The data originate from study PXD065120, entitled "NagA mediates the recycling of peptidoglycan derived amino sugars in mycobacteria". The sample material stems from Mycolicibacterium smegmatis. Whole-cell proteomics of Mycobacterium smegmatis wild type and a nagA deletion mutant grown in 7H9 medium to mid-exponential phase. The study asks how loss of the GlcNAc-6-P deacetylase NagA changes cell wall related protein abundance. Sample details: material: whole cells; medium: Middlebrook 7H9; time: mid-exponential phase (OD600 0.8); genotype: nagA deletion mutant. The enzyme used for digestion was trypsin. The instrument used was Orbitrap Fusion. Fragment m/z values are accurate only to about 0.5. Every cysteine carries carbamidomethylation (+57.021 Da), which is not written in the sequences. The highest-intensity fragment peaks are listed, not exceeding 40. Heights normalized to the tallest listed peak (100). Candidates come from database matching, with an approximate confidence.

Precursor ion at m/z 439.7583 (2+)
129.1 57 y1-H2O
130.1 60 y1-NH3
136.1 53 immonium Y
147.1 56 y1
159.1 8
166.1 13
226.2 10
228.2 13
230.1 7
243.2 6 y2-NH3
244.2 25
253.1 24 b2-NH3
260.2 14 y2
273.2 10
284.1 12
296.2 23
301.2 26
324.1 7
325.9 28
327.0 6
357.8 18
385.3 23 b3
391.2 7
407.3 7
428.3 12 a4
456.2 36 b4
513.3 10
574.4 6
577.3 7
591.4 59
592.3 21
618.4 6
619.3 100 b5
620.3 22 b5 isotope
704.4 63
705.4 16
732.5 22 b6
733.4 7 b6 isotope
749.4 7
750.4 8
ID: LRDAYLK
Certainty: 95%
Mass error: -0.1 ppm
Explained intensity: 54%
Bond coverage: 4 of 6
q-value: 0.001
Neutral mass: 877.502 Da
Order taken from the database: L1-D3